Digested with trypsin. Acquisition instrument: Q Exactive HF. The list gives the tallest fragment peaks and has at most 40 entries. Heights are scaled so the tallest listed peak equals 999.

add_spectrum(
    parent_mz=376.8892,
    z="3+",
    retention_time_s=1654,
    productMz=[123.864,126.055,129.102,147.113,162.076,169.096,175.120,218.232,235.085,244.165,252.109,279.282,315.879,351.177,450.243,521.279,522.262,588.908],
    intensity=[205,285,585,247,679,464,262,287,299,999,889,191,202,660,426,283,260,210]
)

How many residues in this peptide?
11 residues in total.

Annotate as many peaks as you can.
- y1 +K, 147.113
- y2 +P, 244.165
- b2 +NH, 252.109
- b3 +V, 351.177
- b4 +V, 450.243
- b5 +A, 521.279
- y1-H2O, 129.102
- b2-NH3, 235.085
- internal-AP, 169.096

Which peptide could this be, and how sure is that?
NHVVAPPAVPK
Chance of being right: 0.99